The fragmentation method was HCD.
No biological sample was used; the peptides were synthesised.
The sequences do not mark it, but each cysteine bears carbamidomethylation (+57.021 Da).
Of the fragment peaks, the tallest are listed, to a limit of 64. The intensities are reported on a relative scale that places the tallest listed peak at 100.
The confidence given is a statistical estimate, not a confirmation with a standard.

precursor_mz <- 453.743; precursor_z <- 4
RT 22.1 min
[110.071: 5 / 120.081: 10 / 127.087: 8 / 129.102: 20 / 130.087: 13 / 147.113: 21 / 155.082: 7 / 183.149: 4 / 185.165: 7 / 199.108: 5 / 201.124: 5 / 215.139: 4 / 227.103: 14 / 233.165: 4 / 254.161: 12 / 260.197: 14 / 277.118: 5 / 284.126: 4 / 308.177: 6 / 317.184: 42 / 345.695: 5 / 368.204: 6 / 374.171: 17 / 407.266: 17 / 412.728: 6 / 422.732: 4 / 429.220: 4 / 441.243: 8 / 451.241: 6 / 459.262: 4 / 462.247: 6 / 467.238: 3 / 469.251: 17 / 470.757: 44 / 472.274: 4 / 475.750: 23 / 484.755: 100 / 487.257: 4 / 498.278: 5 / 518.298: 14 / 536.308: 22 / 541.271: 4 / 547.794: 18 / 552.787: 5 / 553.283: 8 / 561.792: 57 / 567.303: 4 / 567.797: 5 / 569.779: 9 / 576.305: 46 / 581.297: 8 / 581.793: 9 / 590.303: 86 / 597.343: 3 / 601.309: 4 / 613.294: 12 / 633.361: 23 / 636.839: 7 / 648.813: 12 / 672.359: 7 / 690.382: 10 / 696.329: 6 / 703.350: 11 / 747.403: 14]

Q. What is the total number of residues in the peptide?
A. Residues: 17.

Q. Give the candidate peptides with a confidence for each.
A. RPNTAQRGSPGGPEFLK
Certainty: 0.99

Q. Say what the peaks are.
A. {"147.11": "y1 +K", "260.20": "y2 +L", "407.27": "y3 +F", "536.31": "y4 +E", "633.36": "y5 +P", "317.18": "y5(2+)", "690.38": "y6 +G", "345.70": "y6(2+)", "747.40": "y7 +G", "422.73": "y8(2+) +P", "636.84": "y12(2+)", "672.36": "y13(2+) +A", "254.16": "b2 +RP", "368.20": "b3 +N", "469.25": "b4 +T", "412.73": "b7(2+) +AQR", "441.24": "b8(2+) +G", "484.76": "b9(2+) +S", "561.79": "b11(2+) +PG", "590.30": "b12(2+) +G", "703.35": "b14(2+) +PE", "129.10": "y1-18", "130.09": "y1-17", "518.30": "y4-18", "308.18": "y5-18(2+)", "451.24": "b4-18", "475.75": "b9-18(2+)", "552.79": "b11-18(2+)", "553.28": "b11-17(2+)", "581.30": "b12-18(2+)", "581.79": "b12-17(2+)", "127.09": "int. PG-28", "155.08": "int. PG", "199.11": "int. PE-28", "227.10": "int. PE", "277.12": "int. EF", "284.13": "int. GPE", "374.17": "int. PEF", "429.22": "int. QRGS", "487.26": "int. PEFL", "120.08": "F immonium"}

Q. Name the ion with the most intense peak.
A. The annotation at m/z 484.755 is b9(2+), which stands for the first 9 residues (RPNTAQRGS), charge 2+.

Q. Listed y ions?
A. y1, y2, y3, y4, y5, y6, y7, y8, y12 and y13.

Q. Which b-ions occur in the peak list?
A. b2, b3, b4, b7, b8, b9, b11, b12 and b14.